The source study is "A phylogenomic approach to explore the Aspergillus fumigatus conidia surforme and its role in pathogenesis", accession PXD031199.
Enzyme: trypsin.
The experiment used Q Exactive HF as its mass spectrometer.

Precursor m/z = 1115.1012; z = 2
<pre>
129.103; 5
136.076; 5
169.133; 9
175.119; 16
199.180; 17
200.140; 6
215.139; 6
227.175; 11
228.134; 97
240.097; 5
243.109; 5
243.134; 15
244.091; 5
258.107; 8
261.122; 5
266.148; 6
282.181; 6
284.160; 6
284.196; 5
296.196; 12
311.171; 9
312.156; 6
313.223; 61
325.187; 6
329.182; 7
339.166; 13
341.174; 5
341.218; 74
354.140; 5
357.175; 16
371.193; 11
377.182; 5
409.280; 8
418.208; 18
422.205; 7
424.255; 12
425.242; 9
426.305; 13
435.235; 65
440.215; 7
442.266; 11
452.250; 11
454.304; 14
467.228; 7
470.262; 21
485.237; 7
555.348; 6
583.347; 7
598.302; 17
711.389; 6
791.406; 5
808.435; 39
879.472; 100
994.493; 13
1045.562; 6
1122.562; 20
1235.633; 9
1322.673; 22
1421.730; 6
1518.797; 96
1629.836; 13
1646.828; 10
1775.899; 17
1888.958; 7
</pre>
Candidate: GGLIIEQPVSIQDAPLYPYR
Estimated confidence: 70%
Next best: GGLLIEQPVSIQDAPLYPYR (confidence 25%)
Marked peaks for the first candidate:
136.08,imm(Y)
175.12,y1+
199.18,LI-CO internal
200.14,a3+
215.14,IE-CO internal
227.18,LI internal
228.13,b3+
240.10,EQ-H2O internal
243.13,IE internal
244.09,QD internal
258.11,EQ internal
261.12,YP internal
266.15,PVS-H2O internal
282.18,APL internal
284.16,PVS internal
284.20,GLI internal
311.17,SIQ-H2O internal
313.22,a4+
325.19,QPV internal
329.18,SIQ internal
341.22,b4+
357.18,IQD internal
371.19,IEQ internal
418.21,y3-NH3+
426.31,a5+
435.24,y3+
454.30,b5+
555.35,a6+
583.35,b6+
598.30,y4+
711.39,b7+
791.41,y6-NH3+
808.44,y6+
879.47,y7+
994.49,y8+
1122.56,y9+
1235.63,y10+
1322.67,y11+
1421.73,y12+
1518.80,b15+
1629.84,y14-NH3+
1646.83,y14+
1775.90,y15+
1888.96,y16+